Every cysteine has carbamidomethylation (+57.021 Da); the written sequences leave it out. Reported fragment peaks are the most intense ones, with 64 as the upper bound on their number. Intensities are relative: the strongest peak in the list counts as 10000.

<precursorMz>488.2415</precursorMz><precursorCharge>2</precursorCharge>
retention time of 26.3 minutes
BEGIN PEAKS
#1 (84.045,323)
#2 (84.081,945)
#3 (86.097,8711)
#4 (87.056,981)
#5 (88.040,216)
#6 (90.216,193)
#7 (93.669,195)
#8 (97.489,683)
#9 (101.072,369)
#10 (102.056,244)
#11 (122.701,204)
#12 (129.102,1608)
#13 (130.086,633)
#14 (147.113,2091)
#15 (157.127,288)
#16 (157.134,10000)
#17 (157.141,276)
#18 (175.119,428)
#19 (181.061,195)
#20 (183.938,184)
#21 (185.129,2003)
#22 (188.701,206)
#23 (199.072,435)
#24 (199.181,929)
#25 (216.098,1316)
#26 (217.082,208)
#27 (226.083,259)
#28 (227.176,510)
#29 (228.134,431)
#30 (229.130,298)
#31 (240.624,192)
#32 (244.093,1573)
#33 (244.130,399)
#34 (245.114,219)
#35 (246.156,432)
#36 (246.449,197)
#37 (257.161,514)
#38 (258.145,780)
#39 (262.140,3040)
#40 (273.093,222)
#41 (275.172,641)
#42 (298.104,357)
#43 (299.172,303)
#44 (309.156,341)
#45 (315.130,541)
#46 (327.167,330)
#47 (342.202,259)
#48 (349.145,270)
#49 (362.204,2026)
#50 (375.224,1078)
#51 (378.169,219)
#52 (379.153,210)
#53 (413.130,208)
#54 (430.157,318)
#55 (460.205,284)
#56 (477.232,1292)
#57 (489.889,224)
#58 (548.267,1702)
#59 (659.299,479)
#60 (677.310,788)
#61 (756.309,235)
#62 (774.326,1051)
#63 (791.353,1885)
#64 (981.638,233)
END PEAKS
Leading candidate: ALNEADSQK
Confidence in the match: 0.99
Mods: none | Chemical formula: C39H66N12O17 | Theoretical neutral mass: 974.4669 Da | Bond coverage: 7 of 8 | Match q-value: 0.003 | Measured neutral mass: 974.468 Da
Annotated peaks: 157.134 a2; 86.097 imm L/I; 147.113 y1; 362.204 y3; 185.129 b2; 791.353 y7; 548.267 y5; 129.102 y1-18; 244.093 int. NE; 216.098 int. SQ; 477.232 y4; 774.326 y7-17; 87.056 imm N; 84.081 imm K-17; 677.310 y6; 258.145 y2-17; 275.172 y2; 130.086 y1-17; 315.130 int. NEA; 257.161 y2-18; 659.299 y6-18; 228.134 int. LN; 101.072 imm Q; 84.045 imm E-18; 430.157 int. NEAD; 299.172 b3; 460.205 y4-17; 226.083 int. NE-18; 102.056 imm E; 88.040 imm D

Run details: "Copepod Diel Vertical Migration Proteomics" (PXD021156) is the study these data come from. The protease used was trypsin. Which instrument and fragmentation? Q Exactive and HCD.